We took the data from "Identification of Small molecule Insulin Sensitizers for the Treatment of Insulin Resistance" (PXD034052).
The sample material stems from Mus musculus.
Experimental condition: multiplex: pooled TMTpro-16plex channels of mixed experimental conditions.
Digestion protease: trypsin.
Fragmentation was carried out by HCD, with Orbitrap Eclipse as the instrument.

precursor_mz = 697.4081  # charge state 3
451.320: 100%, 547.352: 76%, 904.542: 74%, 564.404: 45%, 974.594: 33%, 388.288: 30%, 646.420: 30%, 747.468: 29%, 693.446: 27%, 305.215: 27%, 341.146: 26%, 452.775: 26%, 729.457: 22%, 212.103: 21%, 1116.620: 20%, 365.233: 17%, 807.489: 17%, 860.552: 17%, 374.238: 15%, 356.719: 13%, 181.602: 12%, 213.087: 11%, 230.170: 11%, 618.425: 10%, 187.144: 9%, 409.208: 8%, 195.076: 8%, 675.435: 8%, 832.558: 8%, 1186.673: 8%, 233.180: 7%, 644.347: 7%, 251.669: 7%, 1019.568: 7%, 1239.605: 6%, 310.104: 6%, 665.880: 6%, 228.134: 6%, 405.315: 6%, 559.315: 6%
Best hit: K(tmtpro)NVTLNPDPNEIK(tmtpro) [95%]
PTMs: a TMTpro tag on K1 and a TMTpro tag on K13 | Bond coverage: 11 of 12 | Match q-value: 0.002 | Source protein: Isopentenyl-diphosphate Delta-isomerase 1 (Idi1, P58044) | Protein's organism: Mus musculus | Measured neutral mass: 2089.202 Da | Residues whose order the peaks leave open: K1-N2
Fragment ions:
451.320: 100% [y1], 547.352: 76% [b2], 904.542: 74% [y5], 564.404: 45% [y2], 974.594: 33% [b6], 388.288: 30% [unknown], 646.420: 30% [b3], 747.468: 29% [b4], 693.446: 27% [y3], 305.215: 27% [intact tag], 341.146: 26% [internal-PNE], 452.775: 26% [y5++], 729.457: 22% [b4-H2O], 212.103: 21% [internal-NP], 1116.620: 20% [y7], 365.233: 17% [b4-H2O++], 807.489: 17% [y4], 860.552: 17% [b5], 374.238: 15% [b4++], 356.719: 13% [unknown], 181.602: 12% [unknown], 213.087: 11% [internal-PD], 230.170: 11% [unknown], 618.425: 10% [a3], 187.144: 9% [unknown], 409.208: 8% [unknown], 195.076: 8% [unknown], 675.435: 8% [y3-H2O], 832.558: 8% [a5], 1186.673: 8% [b8], 233.180: 7% [unknown], 644.347: 7% [unknown], 251.669: 7% [unknown], 1019.568: 7% [y6], 1239.605: 6% [unknown], 310.104: 6% [unknown], 665.880: 6% [unknown], 228.134: 6% [internal-LN], 405.315: 6% [a1], 559.315: 6% [unknown]